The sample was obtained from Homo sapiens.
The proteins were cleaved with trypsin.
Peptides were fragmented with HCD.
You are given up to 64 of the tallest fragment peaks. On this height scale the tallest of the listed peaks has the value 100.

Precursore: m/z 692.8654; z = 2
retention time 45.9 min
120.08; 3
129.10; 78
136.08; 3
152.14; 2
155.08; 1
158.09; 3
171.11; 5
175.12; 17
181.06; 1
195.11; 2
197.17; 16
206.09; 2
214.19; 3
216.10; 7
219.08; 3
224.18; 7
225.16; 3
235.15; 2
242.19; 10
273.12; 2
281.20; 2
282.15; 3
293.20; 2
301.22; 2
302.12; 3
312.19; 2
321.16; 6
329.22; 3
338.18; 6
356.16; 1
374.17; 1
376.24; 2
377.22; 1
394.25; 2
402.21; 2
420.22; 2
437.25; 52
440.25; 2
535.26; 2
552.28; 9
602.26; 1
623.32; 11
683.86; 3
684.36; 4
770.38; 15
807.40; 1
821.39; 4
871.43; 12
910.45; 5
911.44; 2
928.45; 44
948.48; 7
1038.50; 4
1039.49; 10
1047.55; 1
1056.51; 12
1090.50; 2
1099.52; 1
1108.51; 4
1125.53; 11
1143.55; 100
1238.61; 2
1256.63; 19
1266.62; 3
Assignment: KISQGTFADVYR [secure, 99%]
Mods: none | Share of listed intensity explained: 73% | Bond coverage: 11 of 11 | Source protein: Interleukin-1 receptor-associated kinase-like 2 (IRAK2, O43187) | Protein positions: 215-226 | Taxon: Homo sapiens | Residues whose order the peaks leave open: none
Annotated peaks: 175.12 is y1, 338.18 is y2, 437.25 is y3, 552.28 is y4, 623.32 is y5, 770.38 is y6, 871.43 is y7, 928.45 is y8, 1056.51 is y9, 1143.55 is y10, 1256.63 is y11, 242.19 is b2, 329.22 is b3, 948.48 is b9, 1047.55 is b10, 158.09 is y1-NH3, 321.16 is y2-NH3, 420.22 is y3-NH3, 535.26 is y4-NH3, 910.45 is y8-H2O, 1038.50 is y9-H2O, 1039.49 is y9-NH3, 1125.53 is y10-H2O, 1238.61 is y11-H2O, 224.18 is b2-H2O, 225.16 is b2-NH3, 312.19 is b3-NH3, 440.25 is b4-NH3, 214.19 is a2, 301.22 is a3, 683.86 is precursor-H2O^2+, 684.36 is precursor-NH3^2+, 216.10 is internal SQ, 273.12 is internal SQG, 374.17 is internal SQGT, 120.08 is immonium F, 136.08 is immonium Y